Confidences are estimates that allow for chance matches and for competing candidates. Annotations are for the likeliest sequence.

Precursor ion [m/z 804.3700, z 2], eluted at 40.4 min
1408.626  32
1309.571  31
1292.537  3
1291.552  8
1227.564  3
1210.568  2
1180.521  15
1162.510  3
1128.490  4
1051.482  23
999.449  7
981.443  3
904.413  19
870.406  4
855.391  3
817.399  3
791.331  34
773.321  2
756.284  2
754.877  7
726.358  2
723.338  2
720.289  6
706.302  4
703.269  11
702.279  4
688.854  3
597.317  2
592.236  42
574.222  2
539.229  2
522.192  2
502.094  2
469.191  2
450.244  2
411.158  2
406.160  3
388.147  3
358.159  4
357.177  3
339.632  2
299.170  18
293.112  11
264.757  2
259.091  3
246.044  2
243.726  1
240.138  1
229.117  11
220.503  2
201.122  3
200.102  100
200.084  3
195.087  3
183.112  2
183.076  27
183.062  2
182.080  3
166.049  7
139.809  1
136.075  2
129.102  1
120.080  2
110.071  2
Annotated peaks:
| m/z | ion |
|---|---|
| 110.071 | imm. H |
| 120.080 | imm. F |
| 136.075 | imm. Y |
| 182.080 | y1 |
| 183.076 | b2-NH3 |
| 195.087 | int HG |
| 200.102 | b2 |
| 201.122 | int VE-CO |
| 229.117 | int VE |
| 259.091 | int EE |
| 293.112 | y2-H2O |
| 299.170 | b3 |
| 357.177 | int QVE |
| 358.159 | int VEE |
| 388.147 | int EEF-H2O |
| 406.160 | int EEF |
| 411.158 | int HGSE |
| 450.244 | int LAQH |
| 574.222 | y5-H2O |
| 592.236 | y5 |
| 702.279 | y6-H2O |
| 703.269 | y6-NH3 |
| 720.289 | y6 |
| 773.321 | y7-H2O |
| 791.331 | y7 |
| 817.399 | b7 |
| 904.413 | y8 |
| 1051.482 | y9 |
| 1162.510 | y10-H2O |
| 1180.521 | y10 |
| 1210.568 | b11 |
| 1291.552 | y11-H2O |
| 1292.537 | y11-NH3 |
| 1309.571 | y11 |
| 1408.626 | y12 |
Best hit: AQVEEFLAQHGSEY (very high, 99%)
PTMs: none; Formula: C71H102N18O25; Calculated mass: 1606.7264 Da; Error: -0.6 ppm; Explained intensity: 84%; Observed mass: 1606.725 Da; Order taken from the database: A1-Q2, H10-G11, S12-E13

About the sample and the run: The material is from Homo sapiens. Precursor fragmentation: HCD.